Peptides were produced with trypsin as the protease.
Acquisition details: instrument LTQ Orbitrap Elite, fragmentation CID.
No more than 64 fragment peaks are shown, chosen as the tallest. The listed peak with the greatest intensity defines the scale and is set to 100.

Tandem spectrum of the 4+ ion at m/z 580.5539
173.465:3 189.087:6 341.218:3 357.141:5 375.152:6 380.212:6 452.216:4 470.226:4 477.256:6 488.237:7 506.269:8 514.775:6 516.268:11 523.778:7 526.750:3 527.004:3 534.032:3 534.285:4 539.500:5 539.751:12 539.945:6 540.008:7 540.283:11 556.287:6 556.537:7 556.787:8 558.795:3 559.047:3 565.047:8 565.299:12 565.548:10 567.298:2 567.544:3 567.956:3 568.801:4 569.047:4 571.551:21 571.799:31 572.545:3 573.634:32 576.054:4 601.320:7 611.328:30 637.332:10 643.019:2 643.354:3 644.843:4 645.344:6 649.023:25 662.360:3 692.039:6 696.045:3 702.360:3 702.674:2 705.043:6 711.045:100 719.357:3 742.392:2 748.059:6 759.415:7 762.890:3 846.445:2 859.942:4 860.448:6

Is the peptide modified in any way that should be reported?
No modification to report.

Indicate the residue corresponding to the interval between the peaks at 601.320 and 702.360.
A difference of 101.040 is observed; it matches threonine (T), residue mass 101.048.

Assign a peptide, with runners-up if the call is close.
STGELLTTSRLEGQSPPHSPPK, 99%

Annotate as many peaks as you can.
189.087 → b2
341.218 → y3
357.141 → b4-H2O
375.152 → b4
380.212 → y7++
470.226 → b5-H2O
477.256 → y13+++
488.237 → b5
506.269 → y14+++
514.775 → b10-H2O++
516.268 → y10++
523.778 → b10++
539.945 → y15+++
540.283 → y15+++ M+1
558.795 → y21++++
559.047 → y21++++ M+1
573.634 → y16+++
576.054 → p-H2O++++
601.320 → b6
611.328 → y17+++
637.332 → y12++
644.843 → b12++
645.344 → y6-NH3
649.023 → y18+++
662.360 → y6
692.039 → y19+++
702.360 → b7
711.045 → y20+++
742.392 → y7-NH3
759.415 → y7
846.445 → y8
859.942 → y16++
860.448 → y16++ M+1